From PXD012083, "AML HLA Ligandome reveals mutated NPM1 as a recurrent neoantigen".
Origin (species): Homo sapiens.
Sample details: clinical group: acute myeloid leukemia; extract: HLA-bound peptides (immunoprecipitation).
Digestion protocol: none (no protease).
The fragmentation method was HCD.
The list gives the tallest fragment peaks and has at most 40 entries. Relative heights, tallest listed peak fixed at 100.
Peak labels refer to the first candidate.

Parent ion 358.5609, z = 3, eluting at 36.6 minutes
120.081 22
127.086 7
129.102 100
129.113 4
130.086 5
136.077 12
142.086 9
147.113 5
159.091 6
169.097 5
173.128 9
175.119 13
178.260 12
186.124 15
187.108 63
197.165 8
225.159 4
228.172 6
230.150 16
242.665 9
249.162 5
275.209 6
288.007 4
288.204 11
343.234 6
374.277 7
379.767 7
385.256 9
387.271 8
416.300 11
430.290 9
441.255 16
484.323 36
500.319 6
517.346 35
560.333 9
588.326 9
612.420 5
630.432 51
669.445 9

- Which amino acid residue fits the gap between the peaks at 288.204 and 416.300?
  The difference is 128.096, which corresponds to lysine (K), residue mass 128.095.

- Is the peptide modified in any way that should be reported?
  No, none.

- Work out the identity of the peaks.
  129.113 → R immonium
175.119 → y1
187.108 → a2
288.204 → y2
343.234 → int TKI
379.767 → y6(2+)
416.300 → y3
430.290 → y7(2+)
500.319 → y4-NH3
517.346 → y4
612.420 → y5-H2O
630.432 → y5

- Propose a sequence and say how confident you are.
  1) DVTKITKLR [high]